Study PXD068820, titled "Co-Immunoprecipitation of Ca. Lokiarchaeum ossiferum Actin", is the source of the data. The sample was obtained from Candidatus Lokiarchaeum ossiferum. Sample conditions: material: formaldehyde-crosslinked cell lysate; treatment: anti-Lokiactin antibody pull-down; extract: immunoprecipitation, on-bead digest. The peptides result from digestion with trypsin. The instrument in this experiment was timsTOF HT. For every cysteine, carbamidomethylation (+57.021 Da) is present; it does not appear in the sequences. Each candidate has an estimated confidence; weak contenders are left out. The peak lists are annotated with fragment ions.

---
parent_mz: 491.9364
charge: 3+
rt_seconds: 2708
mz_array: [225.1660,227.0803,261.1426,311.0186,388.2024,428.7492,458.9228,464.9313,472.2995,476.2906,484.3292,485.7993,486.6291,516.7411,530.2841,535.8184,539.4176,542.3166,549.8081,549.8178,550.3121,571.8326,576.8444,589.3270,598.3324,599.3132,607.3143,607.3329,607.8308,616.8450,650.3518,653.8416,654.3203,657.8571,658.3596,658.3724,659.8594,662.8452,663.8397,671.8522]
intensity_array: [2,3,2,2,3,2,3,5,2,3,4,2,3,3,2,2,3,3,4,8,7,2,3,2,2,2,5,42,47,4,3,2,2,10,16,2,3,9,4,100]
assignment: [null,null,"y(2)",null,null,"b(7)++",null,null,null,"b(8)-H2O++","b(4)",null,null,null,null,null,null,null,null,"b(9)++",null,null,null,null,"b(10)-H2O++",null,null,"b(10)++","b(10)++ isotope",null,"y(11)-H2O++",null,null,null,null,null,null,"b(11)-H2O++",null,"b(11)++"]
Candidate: RLTLSERLEDEL
Posterior probability: 0.90
Modifications: none; Elemental formula: C62H108N18O23; Error: +2.6 ppm; Intensity explained: 68%; Backbone bonds with an ion: 5 of 11; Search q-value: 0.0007; Protein's organism: Candidatus Lokiarchaeum; Observed mass: 1472.787 Da; Residues whose order the peaks leave open: R1-L4, S5-R7, L8-E9